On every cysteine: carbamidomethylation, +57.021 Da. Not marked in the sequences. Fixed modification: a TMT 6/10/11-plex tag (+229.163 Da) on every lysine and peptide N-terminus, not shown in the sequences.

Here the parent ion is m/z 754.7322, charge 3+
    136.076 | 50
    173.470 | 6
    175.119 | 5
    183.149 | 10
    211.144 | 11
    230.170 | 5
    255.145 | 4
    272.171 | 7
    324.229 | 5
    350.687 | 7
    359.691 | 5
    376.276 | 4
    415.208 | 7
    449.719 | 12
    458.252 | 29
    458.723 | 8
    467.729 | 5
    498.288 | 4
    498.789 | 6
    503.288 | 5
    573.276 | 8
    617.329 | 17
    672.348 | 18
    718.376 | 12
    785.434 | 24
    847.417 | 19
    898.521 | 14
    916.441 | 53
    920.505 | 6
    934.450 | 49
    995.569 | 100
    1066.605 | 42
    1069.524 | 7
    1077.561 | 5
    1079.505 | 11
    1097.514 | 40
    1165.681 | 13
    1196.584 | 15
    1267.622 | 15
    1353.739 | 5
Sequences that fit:
1. CLNTESYVAPLLVDWPR (confidence 99%)
Modified residues: only the fixed ones
Chemical formula: C100[13C]4H161N24[15N]O29S
Mass error: +1.3 ppm
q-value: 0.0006
Source protein: Kringle domain-containing protein (CHLRE_05g240900v5, A0A2K3DT71)
Residues: 481-497
Termini: one end was not made by the enzyme
Residues the ladder does not order: C1-L2
Annotated peaks:
Y immonium	136.076
y(1)	175.119
PL-CO internal	183.149
PL internal	211.144
tag ion	230.170
y(2)-NH3	255.145
y(2)	272.171
PLL internal	324.229
y(3)	458.252
y(8)^2+	498.288
b(2)	503.288
y(4)	573.276
b(3)	617.329
y(5)	672.348
b(4)	718.376
y(6)	785.434
b(5)	847.417
y(7)	898.521
b(6)-H2O	916.441
b(6)	934.450
y(8)	995.569
y(9)	1066.605
a(7)	1069.524
b(7)-H2O	1079.505
b(7)	1097.514
y(10)	1165.681
b(8)	1196.584
b(9)	1267.622

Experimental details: The biological source of the sample is Chlamydomonas reinhardtii. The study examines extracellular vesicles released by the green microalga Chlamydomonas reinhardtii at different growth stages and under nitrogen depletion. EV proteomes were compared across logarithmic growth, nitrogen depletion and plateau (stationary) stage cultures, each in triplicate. Sample conditions: material: extracellular vesicles from culture medium. Digestion: trypsin. Tandem mass spectra were obtained on Orbitrap Fusion by means of HCD fragmentation.